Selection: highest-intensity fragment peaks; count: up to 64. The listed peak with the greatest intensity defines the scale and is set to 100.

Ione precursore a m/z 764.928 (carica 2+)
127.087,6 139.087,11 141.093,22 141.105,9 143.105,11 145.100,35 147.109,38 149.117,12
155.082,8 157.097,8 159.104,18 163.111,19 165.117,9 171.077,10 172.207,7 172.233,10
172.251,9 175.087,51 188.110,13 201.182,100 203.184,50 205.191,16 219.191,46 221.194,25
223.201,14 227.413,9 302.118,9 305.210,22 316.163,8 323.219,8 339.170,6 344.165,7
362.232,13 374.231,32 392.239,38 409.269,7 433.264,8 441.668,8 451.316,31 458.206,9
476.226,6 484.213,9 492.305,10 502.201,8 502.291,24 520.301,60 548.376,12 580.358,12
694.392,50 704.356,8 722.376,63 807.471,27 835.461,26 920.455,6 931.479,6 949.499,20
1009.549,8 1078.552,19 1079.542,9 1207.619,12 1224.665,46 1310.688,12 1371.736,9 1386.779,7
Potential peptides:
1) [+304.2054]-SQW[+15.9949]LNEK[+304.2054]: 0.90
Calculated monoisotopic mass: 1527.8507 Da; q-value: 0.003; Precursor neutral mass: 1527.841 Da; Residues the ladder does not order: none
Interpreted peaks: y1 +K[+304.2054] (451.316); y2 +E (580.358); y3 +N (694.392); y4 +L (807.471); y5 +W[+15.9949] (1009.549); b1 +[+304.2054]-S (392.239); b2 +Q (520.301); b3 +W[+15.9949] (722.376); b4 +L (835.461); b5 +N (949.499); b6 +E (1078.552); b2-H2O (502.291); b3-H2O (704.356); b5-H2O (931.479); a2 (492.305); whole tag (305.210)

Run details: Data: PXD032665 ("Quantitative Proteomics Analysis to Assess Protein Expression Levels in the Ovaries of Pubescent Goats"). The biological source of the sample is Capra hircus. Sample conditions: strain: Anhui white goat; material: ovary; itraq mix: prepubertal and pubertal ovaries. Peptides were produced with trypsin as the protease. Data acquired on Q Exactive HF.